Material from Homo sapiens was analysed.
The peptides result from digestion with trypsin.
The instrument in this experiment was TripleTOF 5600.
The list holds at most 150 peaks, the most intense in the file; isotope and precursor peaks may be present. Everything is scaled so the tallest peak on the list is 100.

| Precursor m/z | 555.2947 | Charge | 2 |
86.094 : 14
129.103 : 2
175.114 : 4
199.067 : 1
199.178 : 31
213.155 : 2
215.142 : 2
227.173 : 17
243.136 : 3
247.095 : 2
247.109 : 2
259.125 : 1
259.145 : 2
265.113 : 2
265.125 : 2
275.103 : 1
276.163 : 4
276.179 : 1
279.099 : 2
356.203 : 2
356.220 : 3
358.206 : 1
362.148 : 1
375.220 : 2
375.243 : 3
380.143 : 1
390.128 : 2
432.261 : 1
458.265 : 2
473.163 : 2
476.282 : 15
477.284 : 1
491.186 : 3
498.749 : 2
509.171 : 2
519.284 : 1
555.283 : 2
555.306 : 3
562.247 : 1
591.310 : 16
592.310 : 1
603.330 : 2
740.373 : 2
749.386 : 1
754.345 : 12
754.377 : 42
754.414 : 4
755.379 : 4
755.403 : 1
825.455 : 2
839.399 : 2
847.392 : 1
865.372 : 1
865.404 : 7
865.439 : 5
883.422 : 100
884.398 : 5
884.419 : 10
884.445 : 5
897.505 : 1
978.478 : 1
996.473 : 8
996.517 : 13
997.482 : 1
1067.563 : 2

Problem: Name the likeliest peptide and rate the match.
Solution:
1) LLEYDTVTR (prob. 0.99)

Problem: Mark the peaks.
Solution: 883.422 y7; 754.377 y6; 199.178 a2; 227.173 b2; 591.310 y5; 476.282 y4; 86.094 immonium L/I; 996.517 y8; 884.419 y7 iso1; 865.404 y7-18; 755.379 y6 iso1; 276.163 y2; 356.220 b3; 243.136 internal LE; 375.243 y3; 259.145 y2-17; 279.099 internal YD; 498.749 y8^2; 458.265 y4-18; 978.478 y8-18; 358.206 y3-17; 592.310 y5 iso1; 380.143 internal YDT; 519.284 b4; 477.284 y4 iso1

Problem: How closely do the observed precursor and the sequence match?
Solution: The computed m/z is 555.2955; the error is therefore -1.4 ppm.

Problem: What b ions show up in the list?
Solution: b2, b3 and b4.